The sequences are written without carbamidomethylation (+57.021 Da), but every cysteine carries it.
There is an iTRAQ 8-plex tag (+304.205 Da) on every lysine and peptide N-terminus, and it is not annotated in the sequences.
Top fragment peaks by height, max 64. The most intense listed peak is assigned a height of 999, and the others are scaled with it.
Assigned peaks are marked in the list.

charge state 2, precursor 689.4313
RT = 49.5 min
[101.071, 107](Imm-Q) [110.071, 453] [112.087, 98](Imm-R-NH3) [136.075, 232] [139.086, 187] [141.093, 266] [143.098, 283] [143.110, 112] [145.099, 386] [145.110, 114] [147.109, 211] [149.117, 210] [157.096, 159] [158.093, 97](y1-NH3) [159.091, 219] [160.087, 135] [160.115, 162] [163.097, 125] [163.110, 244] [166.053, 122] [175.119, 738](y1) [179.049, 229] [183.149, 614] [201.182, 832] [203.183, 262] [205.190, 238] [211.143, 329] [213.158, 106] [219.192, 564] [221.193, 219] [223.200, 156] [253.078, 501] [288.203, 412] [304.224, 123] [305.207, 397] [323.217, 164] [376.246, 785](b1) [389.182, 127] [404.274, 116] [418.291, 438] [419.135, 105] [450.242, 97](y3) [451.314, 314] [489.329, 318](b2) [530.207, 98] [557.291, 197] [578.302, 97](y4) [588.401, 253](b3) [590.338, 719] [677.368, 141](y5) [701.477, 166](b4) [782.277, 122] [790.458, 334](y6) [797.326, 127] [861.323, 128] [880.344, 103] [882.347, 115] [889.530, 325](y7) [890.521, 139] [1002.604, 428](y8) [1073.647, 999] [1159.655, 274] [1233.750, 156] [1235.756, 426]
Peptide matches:
  ALVLVQFQR: 99%
Modifications: only the fixed ones | Precursor mass error: +2.4 ppm | Bonds covered: 7 of 8 | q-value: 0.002 | Protein's organism: Penaeus vannamei | Specificity: one end was not made by the enzyme | Order taken from the database: F7-Q8

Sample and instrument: The sample originates from Penaeus vannamei. Enzymatic digestion was performed using trypsin. Instrument used: Q Exactive HF.